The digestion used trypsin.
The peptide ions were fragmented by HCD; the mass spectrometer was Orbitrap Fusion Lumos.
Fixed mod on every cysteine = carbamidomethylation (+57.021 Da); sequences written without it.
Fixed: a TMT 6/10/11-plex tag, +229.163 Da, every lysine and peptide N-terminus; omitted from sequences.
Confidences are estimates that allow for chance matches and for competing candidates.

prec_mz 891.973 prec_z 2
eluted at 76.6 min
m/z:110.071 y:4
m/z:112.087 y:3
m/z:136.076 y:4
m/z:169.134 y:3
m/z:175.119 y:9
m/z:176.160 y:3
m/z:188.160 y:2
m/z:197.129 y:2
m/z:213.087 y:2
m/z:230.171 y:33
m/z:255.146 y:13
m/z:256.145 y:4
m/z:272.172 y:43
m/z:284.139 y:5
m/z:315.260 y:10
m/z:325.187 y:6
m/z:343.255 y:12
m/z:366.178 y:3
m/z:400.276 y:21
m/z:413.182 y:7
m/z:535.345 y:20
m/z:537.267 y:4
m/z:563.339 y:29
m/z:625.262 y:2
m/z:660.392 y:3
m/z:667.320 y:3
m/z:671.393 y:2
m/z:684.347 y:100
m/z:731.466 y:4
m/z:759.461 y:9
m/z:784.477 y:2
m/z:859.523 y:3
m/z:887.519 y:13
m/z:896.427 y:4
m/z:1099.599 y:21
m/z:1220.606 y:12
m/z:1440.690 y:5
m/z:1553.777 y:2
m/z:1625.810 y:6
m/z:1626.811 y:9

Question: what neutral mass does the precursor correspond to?
1781.931 Da [(m/z − 1.00728) × 2].

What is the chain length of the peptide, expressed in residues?
13 residues.

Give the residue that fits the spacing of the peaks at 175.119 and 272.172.
The observed gap, 97.053, agrees with the residue mass of proline (P), 97.053.

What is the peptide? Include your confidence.
LGYPVQPDPWEPR
Estimated confidence: very high, 99%
Alternatives: none found

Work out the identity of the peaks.
175.12 y1, 272.17 y2, 684.35 y5, 896.43 y7, 1220.61 y10, 1440.69 y12, 343.26 b1, 400.28 b2, 563.34 b3, 660.39 b4, 759.46 b5, 887.52 b6, 1099.60 b8, 255.15 y2-NH3, 667.32 y5-NH3, 315.26 a1, 535.35 a3, 731.47 a5, 859.52 a6, 169.13 PV-CO internal, 197.13 PV internal, 213.09 PD internal, 256.15 PW-CO internal, 284.14 PW internal, 325.19 PVQ internal, 413.18 PWE internal, 537.27 PVQPD internal, 625.26 PDPWE internal, 112.09 imm(R-NH3), 136.08 imm(Y), 230.17 cleaved tag

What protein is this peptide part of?
Aluminum resistance protein-like (Synpcc7942_2562, Q54763), residues 299 to 311 (not unique: other genes encoding it, 1).

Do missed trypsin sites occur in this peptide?
Zero.

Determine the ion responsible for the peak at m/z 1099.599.
At m/z 1099.599: b8, corresponding to the first 8 residues (LGYPVQPD), charge 1+.